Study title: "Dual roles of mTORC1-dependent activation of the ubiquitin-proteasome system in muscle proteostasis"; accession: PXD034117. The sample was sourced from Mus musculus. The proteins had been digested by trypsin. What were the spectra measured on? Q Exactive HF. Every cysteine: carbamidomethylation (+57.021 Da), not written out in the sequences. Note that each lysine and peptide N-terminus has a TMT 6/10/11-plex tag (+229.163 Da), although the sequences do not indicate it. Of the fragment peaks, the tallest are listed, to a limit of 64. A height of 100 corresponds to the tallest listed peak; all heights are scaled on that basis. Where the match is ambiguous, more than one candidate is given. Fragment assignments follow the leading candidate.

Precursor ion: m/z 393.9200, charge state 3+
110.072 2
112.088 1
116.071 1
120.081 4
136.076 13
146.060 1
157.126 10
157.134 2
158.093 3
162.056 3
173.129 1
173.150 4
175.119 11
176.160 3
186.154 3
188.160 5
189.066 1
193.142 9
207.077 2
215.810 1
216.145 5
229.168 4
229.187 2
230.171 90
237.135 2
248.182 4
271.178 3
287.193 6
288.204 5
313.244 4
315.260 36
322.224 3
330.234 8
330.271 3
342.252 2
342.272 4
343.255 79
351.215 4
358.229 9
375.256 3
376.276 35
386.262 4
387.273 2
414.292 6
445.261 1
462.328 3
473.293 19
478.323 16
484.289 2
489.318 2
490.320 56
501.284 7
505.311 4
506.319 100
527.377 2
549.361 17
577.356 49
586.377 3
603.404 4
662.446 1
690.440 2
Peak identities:
136.076 imm Y
230.171 cleaved tag
315.260 a1
343.255 b1
376.276 y1
414.292 b2
473.293 y3-NH3
490.320 y3
549.361 a3
577.356 b3
586.377 y4-NH3
603.404 y4
662.446 a4
690.440 b4
Proposed sequence: IAYLGGK, probability 0.80
Measured neutral mass: 1178.738 Da